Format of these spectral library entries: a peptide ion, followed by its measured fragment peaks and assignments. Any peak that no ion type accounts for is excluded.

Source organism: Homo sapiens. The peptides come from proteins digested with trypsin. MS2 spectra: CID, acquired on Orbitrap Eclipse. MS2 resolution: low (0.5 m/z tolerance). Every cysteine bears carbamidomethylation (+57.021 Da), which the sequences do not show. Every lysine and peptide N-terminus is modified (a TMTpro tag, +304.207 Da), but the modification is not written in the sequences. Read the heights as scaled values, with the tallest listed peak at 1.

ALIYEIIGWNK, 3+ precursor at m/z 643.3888
376.27 (0.09) "b1"
451.34 (0.46) "y1"
452.37 (0.13) "y1 iso1"
461.36 (0.10) "a2 or y5++"
504.42 (0.62) "b6++"
560.80 (0.62) "b7++"
565.39 (0.69) "y2"
566.41 (0.10) "y2 iso1"
589.54 (1.00) "b8++"
682.58 (0.48) "b9++"
734.44 (0.09) "y3-NH3"
751.49 (0.31) "y3"
791.50 (0.10) "y4-NH3"
808.55 (0.36) "y4"
809.66 (0.11) "y4 iso1"
894.57 (0.09) "b5"
1007.70 (0.13) "b6"
1177.71 (0.19) "b8"
Confidence: high

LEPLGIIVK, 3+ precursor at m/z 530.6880
417.28 (0.07) "y5++"
418.33 (0.13) "b1"
451.32 (0.05) "y1"
464.41 (0.49) "b6++"
473.82 (0.41) "y6++"
520.94 (1.00) "b7++"
550.36 (0.76) "y2"
551.30 (0.14) "y2 iso1"
644.46 (0.50) "b3"
663.46 (0.11) "y3"
927.56 (0.27) "b6"
928.54 (0.09) "b6 iso1"
Confidence: high

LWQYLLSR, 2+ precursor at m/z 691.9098
390.31 (0.19) "a1"
418.31 (0.46) "b1"
604.46 (0.32) "b2"
651.43 (0.21) "y5"
682.84 (0.69) "prec-H2O++"
732.50 (0.47) "b3"
733.37 (0.14) "b3 iso1"
762.45 (0.16) "y6-NH3"
779.52 (0.24) "y6"
895.52 (0.46) "b4"
896.71 (0.15) "b4 iso1"
965.54 (1.00) "y7"
966.52 (0.25) "y7 iso1"
1008.61 (0.41) "b5"
1121.74 (0.24) "b6"
1208.73 (0.14) "b7"
Confidence: high